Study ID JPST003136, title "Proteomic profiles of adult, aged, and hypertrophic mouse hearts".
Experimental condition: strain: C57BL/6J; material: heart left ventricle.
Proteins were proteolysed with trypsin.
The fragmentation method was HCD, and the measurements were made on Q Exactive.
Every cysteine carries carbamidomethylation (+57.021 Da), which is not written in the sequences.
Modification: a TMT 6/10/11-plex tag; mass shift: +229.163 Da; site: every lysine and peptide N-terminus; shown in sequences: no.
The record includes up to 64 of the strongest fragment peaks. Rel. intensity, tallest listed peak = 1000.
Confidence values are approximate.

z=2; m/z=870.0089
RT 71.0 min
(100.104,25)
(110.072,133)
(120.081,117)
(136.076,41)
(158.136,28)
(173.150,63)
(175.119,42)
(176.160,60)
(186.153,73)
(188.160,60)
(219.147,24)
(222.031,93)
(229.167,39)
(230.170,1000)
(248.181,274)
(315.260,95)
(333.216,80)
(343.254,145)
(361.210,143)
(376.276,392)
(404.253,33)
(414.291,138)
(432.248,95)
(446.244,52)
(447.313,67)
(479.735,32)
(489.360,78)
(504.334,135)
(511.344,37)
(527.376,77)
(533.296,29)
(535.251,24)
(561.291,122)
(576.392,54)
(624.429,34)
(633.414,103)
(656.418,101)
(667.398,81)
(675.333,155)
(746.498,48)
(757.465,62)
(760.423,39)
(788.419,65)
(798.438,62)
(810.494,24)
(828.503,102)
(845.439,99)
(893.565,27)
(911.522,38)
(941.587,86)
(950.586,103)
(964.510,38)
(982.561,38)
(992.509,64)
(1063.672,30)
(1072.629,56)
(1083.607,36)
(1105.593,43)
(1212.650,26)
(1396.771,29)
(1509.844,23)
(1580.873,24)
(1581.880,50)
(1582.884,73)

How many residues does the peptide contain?
12 residues.

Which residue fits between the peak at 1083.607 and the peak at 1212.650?
The match is glutamate (E): gap 129.043, residue mass 129.043.

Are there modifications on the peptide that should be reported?
No, there is none to report.

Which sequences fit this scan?
LALETALMYGAK 90%

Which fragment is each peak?
376.28  y1
447.31  y2
504.33  y3
667.40  y4
798.44  y5
911.52  y6
982.56  y7
1083.61  y8
1212.65  y9
1396.77  y11
343.25  b1
414.29  b2
527.38  b3
656.42  b4
757.47  b5
828.50  b6
941.59  b7
1072.63  b8
533.30  y8-H2O^2
810.49  b6-H2O
315.26  a1
136.08  imm. Y
230.17  cleaved tag
Likely interfering peptide: MAENLGFLGSLK (2+, m/z 869.50): b2 432.25, y2 489.36, b3 561.29, y3 576.39, y4 633.41, b4 675.33, y5 746.50, b5 788.42, b6 845.44, y6 893.57, y7 950.59, b7 992.51, y8 1063.67, b8 1105.59